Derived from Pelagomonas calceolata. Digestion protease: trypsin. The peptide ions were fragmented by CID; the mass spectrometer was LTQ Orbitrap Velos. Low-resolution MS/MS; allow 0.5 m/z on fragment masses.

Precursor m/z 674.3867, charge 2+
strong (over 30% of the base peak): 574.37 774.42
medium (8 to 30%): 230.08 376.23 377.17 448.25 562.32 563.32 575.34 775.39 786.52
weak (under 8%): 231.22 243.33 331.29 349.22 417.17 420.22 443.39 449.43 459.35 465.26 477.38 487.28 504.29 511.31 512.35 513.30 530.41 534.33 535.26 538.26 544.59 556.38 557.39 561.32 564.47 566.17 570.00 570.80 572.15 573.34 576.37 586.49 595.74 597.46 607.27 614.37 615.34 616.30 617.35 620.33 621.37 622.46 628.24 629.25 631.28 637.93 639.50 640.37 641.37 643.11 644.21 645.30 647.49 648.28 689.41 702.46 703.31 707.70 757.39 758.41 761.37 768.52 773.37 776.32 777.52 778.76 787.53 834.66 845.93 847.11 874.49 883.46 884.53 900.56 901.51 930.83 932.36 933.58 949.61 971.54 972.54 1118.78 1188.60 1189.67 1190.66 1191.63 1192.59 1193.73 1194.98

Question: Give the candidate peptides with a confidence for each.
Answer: [TMT6plex]-FANPDPTK[TMT6plex] 0.99

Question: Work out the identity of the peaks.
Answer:
- 376.23: y1
- 574.37: y3
- 786.52: y5
- 900.56: y6
- 971.54: y7
- 377.17: b1
- 448.25: b2
- 562.32: b3
- 774.42: b5
- 972.54: b7
- 556.38: y3-18
- 768.52: y5-18
- 349.22: a1
- 420.22: a2
- 534.33: a3
- 449.43: b2 iso1
- 563.32: b3 iso1
- 575.34: y3 iso1
- 775.39: b5 iso1
- 787.53: y5 iso1
- 901.51: y6 iso1

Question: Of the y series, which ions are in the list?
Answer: y1, y3, y5, y6 and y7.

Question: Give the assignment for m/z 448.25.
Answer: The peak at m/z 448.25 is assigned to b2, which represents the first 2 residues (FA), charge 1+.

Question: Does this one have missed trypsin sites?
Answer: No site was missed.

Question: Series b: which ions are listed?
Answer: b1, b2, b3, b5 and b7.